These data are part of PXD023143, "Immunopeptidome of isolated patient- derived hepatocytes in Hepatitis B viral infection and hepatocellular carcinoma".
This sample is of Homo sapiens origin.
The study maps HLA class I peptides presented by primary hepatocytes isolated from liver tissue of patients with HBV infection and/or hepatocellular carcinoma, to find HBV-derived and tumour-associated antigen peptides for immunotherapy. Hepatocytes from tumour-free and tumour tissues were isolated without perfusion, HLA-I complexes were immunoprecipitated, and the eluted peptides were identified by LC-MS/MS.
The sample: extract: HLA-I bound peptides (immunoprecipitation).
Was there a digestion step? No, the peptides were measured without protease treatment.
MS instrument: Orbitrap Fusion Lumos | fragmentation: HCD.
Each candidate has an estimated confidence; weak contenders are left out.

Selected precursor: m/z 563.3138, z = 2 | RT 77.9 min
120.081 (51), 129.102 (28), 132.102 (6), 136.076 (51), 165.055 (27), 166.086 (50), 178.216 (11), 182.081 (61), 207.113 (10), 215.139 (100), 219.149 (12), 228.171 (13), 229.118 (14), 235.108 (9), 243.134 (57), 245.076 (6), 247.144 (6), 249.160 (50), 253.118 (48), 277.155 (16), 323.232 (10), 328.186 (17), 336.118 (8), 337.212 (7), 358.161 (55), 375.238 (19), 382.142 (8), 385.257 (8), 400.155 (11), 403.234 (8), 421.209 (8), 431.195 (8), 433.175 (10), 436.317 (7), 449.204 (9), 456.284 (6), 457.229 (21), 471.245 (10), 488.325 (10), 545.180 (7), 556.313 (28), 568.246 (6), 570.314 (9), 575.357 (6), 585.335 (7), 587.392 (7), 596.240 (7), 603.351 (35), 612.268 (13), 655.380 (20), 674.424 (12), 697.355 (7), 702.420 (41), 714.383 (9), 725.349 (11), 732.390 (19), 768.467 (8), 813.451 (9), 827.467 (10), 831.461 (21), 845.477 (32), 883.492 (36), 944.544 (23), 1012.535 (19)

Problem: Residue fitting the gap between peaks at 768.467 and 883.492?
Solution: The residue mass of aspartate (D) is 115.027, which matches the gap of 115.025.

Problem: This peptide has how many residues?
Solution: Number of residues: 9.

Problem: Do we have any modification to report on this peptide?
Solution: No, none to report.

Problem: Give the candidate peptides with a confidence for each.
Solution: IEDLVKFVY (0.99)

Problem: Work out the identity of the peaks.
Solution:
ion	m/z
immonium F	120.081
immonium Y	136.076
y1	182.081
a2	215.139
int(FV-CO)	219.149
int(VK)	228.171
int(DL)	229.118
b2	243.134
int(ED)	245.076
int(FV)	247.144
int(DLV)	328.186
b3	358.161
int(VKF)	375.238
int(DLVK)	456.284
int(EDLV)	457.229
b4	471.245
int(LVKF)	488.325
y4	556.313
b5	570.314
y5	655.380
y6	768.467
b7-H2O	827.467
b7	845.477
y7	883.492
b8	944.544
y8	1012.535

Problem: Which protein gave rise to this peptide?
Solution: Kelch-like protein 8 (KLHL8, Q9P2G9), residues 118 to 126.

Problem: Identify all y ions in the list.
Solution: y1, y4, y5, y6, y7 and y8.

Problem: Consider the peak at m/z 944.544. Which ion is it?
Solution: Ion b8 is the peak at m/z 944.544: the first 8 residues (IEDLVKFV), charge 1+.

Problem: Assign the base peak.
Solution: m/z 215.139 is identified as a2, representing the first 2 residues (IE), charge 1+, minus CO.